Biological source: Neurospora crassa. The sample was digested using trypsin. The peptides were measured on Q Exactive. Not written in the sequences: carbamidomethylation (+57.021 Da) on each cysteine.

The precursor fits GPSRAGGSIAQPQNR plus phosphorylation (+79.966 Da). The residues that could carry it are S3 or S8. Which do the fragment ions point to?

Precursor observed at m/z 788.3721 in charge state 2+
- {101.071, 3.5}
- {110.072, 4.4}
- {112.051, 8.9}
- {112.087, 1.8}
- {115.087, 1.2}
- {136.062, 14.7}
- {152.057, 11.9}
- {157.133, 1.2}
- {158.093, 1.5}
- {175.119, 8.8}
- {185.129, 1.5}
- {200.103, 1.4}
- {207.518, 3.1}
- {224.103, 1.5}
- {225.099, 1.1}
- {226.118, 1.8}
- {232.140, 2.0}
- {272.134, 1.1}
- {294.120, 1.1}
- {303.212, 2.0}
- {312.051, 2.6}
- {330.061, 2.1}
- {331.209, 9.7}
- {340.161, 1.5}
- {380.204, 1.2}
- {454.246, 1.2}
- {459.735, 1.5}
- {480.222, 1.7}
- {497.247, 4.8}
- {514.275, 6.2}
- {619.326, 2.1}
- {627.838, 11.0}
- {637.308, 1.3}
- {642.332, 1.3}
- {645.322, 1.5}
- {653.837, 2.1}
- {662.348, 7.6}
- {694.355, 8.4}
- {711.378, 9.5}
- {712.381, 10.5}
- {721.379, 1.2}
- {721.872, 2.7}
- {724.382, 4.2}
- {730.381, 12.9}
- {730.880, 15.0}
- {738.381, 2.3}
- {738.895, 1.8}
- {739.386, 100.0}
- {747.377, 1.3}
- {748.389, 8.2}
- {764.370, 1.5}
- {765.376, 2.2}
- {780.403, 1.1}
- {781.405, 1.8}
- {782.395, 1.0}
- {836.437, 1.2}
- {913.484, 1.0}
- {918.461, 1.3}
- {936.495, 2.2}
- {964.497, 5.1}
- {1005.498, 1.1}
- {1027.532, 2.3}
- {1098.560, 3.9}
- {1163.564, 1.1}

Agreement with y12^2 at 627.838, y10 at 1027.532 and y11 at 1098.560 is found for S3 but not for S8. The modified residue is S3: GPS(+79.97)RAGGSIAQPQNR.

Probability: 0.99
Fragment assignments: immonium Q at 101.071, immonium R-17 at 112.087, int IA-28 at 157.133, y1-17 at 158.093, y1 at 175.119, int IA at 185.129, int AQ at 200.103, b3-98 at 224.103, int QP at 226.118, y2-17 at 272.134, int PQN at 340.161, b4-98 at 380.204, y4-17 at 497.247, y4 at 514.275, y12-17^2 at 619.326, y12^2 at 627.838, y5 at 642.332, y13-98^2 at 662.348, prec-98^2 at 739.386, b10-98 at 836.437, y8 at 913.484, b11-98 at 964.497, y10 at 1027.532, y11 at 1098.560